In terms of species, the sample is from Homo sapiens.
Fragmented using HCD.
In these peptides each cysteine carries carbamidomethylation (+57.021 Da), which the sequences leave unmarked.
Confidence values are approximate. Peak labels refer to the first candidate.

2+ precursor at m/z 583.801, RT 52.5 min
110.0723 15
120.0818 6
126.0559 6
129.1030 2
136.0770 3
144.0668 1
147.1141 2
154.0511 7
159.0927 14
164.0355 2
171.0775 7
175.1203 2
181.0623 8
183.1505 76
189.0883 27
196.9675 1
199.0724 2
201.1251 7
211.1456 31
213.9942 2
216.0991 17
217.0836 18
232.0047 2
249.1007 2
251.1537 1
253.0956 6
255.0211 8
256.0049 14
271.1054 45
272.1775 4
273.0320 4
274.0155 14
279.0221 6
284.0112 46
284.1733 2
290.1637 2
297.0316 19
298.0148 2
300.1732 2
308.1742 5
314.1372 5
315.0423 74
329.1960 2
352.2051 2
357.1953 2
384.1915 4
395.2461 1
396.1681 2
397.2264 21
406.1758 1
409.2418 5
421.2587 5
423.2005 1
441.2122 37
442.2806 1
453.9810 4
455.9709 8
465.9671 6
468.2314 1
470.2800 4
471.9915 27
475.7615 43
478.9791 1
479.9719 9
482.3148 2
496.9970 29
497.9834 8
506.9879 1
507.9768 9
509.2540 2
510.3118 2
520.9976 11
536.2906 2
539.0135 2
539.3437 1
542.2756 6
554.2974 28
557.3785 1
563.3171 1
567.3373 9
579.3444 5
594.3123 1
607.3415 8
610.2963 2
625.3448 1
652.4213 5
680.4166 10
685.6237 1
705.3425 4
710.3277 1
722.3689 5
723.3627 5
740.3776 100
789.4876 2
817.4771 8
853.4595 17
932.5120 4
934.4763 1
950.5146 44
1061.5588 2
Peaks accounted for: 271.1054 (y2), 384.1915 (y3), 441.2122 (y4), 554.2974 (y5), 740.3776 (y6), 853.4595 (y7), 950.5146 (y8), 475.7615 (y8++), 217.0836 (b2), 314.1372 (b3), 253.0956 (y2-H2O), 423.2005 (y4-H2O), 536.2906 (y5-H2O), 722.3689 (y6-H2O), 932.5120 (y8-H2O), 199.0724 (b2-H2O), 189.0883 (a2), 183.1505 (int. PI-CO), 211.1456 (int. PI), 251.1537 (int. LH), 272.1775 (int. IW-CO), 300.1732 (int. IW), 308.1742 (int. GLH), 357.1953 (int. WIG), 397.2264 (int. PIW), 421.2587 (int. IGLH), 470.2800 (int. IWIG), 510.3118 (int. PIWI), 680.4166 (int. PIWIGL), 110.0723 (imm H), 159.0927 (imm W)
Best hit: SQ(deam)PIWIGLHD, 0.99
Calculated monoisotopic mass: 1165.5768 Da
Neutral mass: 1165.587 Da
Residues whose order the peaks leave open: S1-Q2, H9-D10